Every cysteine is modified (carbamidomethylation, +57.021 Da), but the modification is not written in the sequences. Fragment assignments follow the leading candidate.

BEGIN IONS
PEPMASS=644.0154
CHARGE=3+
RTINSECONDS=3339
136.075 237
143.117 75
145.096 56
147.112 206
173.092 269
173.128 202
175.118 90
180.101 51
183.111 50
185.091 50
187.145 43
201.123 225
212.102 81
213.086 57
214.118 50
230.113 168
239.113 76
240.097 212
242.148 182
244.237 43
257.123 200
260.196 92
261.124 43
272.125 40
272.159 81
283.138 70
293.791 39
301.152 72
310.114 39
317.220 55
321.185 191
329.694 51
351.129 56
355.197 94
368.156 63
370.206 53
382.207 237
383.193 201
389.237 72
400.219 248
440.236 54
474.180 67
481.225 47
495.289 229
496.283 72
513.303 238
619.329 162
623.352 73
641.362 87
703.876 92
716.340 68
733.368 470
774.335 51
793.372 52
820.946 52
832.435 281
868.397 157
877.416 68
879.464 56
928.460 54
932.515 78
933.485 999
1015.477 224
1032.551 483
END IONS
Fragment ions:
145.10  internal-TA-CO
147.11  y1
173.09  internal-TA
173.13  internal-VT-CO
183.11  internal-VT-H2O
201.12  internal-VT
212.10  b2-H2O
213.09  b2-NH3
214.12  internal-VN
230.11  b2
242.15  internal-LQ
257.12  internal-QQ
260.20  y2
272.16  internal-TAV
283.14  b3-H2O
301.15  b3
370.21  internal-LQQ
382.21  b4-H2O
383.19  b4-NH3
389.24  y3
400.22  b4
474.18  internal-NTEE
495.29  b5-H2O
496.28  b5-NH3
513.30  b5
619.33  y5
623.35  b6-H2O
641.36  b6
716.34  y6-NH3
733.37  y6
832.44  y7
879.46  b8-H2O
933.49  y8
1032.55  y9
Candidate sequences: {"QTAVLQQQVTVNTEELK as its M+1 isotope": "90%"}
Modified residues: none | Calculated mass: 1928.0215 Da | From protein: Keratin, type I cytoskeletal 20 (KRT20, P35900)

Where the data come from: Taxon: Homo sapiens. The sample: material: colon mucosal biopsy (sigmoid colon); clinical group: healthy; treatment: snap frozen; time: 0 min before stabilization; method: label-free nanoLC-MS/MS, Q Exactive Plus, positive HCD. Proteins were digested with trypsin. The fragments were produced by HCD.